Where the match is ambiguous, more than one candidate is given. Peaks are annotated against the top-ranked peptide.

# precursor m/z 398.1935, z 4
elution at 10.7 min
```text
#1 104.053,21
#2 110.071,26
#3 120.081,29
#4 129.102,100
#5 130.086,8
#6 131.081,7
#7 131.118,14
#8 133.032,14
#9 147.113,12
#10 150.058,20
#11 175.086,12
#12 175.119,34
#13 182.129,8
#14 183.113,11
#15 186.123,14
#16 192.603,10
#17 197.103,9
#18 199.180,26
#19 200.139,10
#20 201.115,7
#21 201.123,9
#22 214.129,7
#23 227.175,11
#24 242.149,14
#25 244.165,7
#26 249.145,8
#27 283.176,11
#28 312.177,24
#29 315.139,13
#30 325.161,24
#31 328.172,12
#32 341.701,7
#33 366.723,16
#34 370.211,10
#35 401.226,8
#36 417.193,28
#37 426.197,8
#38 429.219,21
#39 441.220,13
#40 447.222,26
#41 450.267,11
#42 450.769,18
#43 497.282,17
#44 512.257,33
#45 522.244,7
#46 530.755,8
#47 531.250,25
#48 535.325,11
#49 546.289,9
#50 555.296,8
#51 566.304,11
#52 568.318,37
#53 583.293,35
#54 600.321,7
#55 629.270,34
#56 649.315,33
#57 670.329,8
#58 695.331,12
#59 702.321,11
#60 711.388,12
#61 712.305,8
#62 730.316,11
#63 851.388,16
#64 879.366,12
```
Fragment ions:
104.053	immonium M
150.058	y1
197.103	b2-NH3
214.129	b2
328.172	b3
401.226	a4
429.219	b4
447.222	b12+++
555.296	a6
583.293	b6
670.329	b12++
711.388	b7
879.366	y7
Proposed peptides: {"GRNTPGKPMREDTM": "confident, 99%"}
Modified residues: none | Calculated monoisotopic mass: 1588.7450 Da | Precursor error: -0.1 ppm | Bond coverage: 7 of 13 | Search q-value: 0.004 | Organism: Homo sapiens | Stretches of unproven order: G1-R2, P5-G6, P8-D12

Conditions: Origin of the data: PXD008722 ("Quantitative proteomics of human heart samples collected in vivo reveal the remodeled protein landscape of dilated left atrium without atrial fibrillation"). Source organism: Homo sapiens. Experimental condition: material: right atrium biopsy; clinical group: mitral valve regurgitation; fraction: 1. The peptides come from proteins digested with trypsin. Acquisition details: instrument Q Exactive, fragmentation HCD.